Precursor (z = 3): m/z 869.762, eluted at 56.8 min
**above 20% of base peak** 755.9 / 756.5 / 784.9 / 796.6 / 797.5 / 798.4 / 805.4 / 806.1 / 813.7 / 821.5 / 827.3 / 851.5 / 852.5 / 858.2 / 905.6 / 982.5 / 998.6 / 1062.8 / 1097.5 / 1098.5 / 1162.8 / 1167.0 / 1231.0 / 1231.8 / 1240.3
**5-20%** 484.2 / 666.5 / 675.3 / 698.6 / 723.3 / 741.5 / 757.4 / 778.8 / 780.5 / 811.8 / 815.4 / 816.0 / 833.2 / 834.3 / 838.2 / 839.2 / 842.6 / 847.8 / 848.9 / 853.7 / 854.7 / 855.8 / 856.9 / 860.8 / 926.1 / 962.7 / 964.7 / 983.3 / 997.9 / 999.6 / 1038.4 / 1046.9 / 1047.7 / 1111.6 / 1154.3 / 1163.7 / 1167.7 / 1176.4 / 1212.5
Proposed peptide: KEQEELLKPYHDDLANAEAEHK
Confidence: very strong, 99%
Modifications: none
Chemical formula: C113H175N31O40
Intensity explained: 44%
Bond coverage: 13 of 21
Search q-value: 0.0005
From protein: Eisosome protein 1 (EIS1, Q05050)
Precursor neutral mass: 2606.264 Da
Order not fixed by the main ion series: E2-Q3, E5-L6, L7-K8, P9-Y10, L14-A15, A17-E18, A19-E20, H21-K22
Marked peaks: b20++ at 1162.8, y21+++ at 827.3, y14++ at 805.4, b13++ at 813.7, b8 at 998.6, y9 at 982.5, b18++ at 1062.8, y21++ at 1240.3, y7 at 798.4, b12++ at 755.9, y10 at 1097.5, b15++ at 905.6, y11 at 1212.5, y9 isotope at 983.3, b11++ or y18+++ at 698.6, y19++ at 1111.6, b16++ at 962.7, b8 isotope at 999.6, y16++ at 926.1, y12++ at 675.3, y4 at 484.2, y18++ at 1046.9

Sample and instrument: Source organism: Saccharomyces cerevisiae. Conditions of this sample: material: daughter cells; treatment: alpha-factor synchronization; time: one cell cycle after G1 release; fraction: fraction 5. The proteins had been digested by trypsin. Acquisition was done on LTQ Orbitrap. Fragments were measured at unit resolution, so match them within 0.5 m/z.